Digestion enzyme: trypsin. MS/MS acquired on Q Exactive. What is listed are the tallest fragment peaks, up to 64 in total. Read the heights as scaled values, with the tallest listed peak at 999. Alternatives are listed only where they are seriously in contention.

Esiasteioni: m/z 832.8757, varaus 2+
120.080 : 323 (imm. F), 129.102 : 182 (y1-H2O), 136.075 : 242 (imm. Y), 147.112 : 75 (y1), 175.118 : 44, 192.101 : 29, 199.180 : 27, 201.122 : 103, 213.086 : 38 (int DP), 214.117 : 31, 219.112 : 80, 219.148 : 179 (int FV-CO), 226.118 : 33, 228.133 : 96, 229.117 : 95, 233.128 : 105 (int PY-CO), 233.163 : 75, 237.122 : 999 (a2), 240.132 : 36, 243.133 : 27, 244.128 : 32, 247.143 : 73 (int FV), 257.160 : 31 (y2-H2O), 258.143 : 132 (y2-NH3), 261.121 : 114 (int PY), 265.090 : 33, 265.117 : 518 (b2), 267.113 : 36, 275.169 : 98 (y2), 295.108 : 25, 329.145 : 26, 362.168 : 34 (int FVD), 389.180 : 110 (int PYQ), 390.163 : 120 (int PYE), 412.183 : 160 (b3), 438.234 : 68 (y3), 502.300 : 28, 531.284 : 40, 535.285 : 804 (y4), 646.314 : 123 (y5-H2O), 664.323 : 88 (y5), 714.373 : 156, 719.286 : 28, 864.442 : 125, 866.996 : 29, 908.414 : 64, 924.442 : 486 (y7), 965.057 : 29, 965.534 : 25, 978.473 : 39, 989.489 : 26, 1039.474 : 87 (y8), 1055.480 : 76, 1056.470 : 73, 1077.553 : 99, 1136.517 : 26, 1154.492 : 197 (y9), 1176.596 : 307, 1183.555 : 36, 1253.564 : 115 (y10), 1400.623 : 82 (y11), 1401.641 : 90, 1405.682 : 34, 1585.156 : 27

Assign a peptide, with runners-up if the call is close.
1. TYFVDDPYEPYQK [0.99]

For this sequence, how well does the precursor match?
Since the calculated m/z is 832.8776, the error works out to -2.3 ppm.